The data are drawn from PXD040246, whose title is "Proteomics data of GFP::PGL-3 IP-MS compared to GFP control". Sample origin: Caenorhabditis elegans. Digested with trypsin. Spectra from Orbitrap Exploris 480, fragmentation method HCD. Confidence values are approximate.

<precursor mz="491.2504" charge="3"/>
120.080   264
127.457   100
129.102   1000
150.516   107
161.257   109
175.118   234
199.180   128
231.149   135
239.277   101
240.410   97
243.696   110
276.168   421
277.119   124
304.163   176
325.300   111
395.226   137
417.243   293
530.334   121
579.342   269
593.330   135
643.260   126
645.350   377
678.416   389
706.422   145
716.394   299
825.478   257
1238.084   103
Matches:
#1 ANEEAQLADLLER	almost certain, 99%
Molecular formula: C61H102N18O24
Calculated mass: 1470.7314 Da
Error: -1.4 ppm
Explained intensity: 28%
Backbone bonds with an ion: 7 of 12
Precursor neutral mass: 1470.729 Da
Stretches of unproven order: A1-Q6
Fragment assignments: [(175.118, "y1"), (304.163, "y2"), (417.243, "y3"), (530.334, "y4"), (643.260, "b6"), (645.350, "y5"), (716.394, "y6")]